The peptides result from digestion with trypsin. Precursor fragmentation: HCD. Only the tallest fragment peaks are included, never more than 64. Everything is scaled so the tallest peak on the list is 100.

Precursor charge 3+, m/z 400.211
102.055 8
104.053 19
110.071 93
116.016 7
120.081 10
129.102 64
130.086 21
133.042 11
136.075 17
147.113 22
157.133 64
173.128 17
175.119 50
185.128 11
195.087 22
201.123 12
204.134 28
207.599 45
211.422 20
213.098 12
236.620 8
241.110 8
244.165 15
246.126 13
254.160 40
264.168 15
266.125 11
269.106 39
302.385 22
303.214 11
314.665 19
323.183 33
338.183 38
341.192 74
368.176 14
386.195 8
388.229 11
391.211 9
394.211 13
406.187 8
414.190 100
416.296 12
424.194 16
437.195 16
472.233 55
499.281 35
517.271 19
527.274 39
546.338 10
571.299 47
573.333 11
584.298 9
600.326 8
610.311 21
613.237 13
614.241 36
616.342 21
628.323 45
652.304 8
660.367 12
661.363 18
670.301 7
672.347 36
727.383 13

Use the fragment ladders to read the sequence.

With a charge of 3+, the precursor at m/z 400.211 amounts to 1197.611 Da as a neutral molecule.

y series (read from the C-terminus; start 19.018, water plus a proton):
y1 147.113: +128.095 = K
y2 204.134: +57.021 = G
y3 341.192: +137.058 = H
y4 472.233: +131.041 = M
y5 571.299: +99.066 = V
y6 672.347: +101.048 = T
Remaining mass between the last y ion and MH+: 526.27 = residues not identified by this step

From the N-terminus, the b series, with one proton (1.007) as its origin:
b2 254.160: +253.153 = a gap that fits P + R (order open)
b3 414.190: +160.030 = C(+57.02)
b4 527.274: +113.084 = L/I
b5 628.323: +101.049 = T
b6 727.383: +99.060 = V

These singly charged ions give only part of the sequence: <253.153>C[+57.0215]LTVMHGK. Each L may be isoleucine.

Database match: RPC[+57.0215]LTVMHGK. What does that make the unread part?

Gap 253.153 -> RP (253.154)
Peptide mass: 1197.611 Da (calculated).

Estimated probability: 99%
Ions assigned: {"b3": 414.19, "immonium H": 110.07, "y3": 341.19, "y1-H2O": 129.10, "y4": 472.23, "y5": 571.30, "b3++": 207.60, "b5": 628.32, "b2": 254.16, "b4": 527.27, "internal MH": 269.11, "y6": 672.35, "a4": 499.28, "y3-H2O": 323.18, "y2": 204.13, "y1": 147.11, "internal HG": 195.09, "b5-H2O": 610.31, "y1-NH3": 130.09, "immonium M": 104.05, "b5++": 314.67, "internal TV-CO": 173.13, "internal VMH": 368.18, "p-H2O+++": 394.21, "b6": 727.38, "internal TV": 201.12, "immonium C(cam)": 133.04, "a5": 600.33, "y4++": 236.62, "a3": 386.20, "internal MH-CO": 241.11}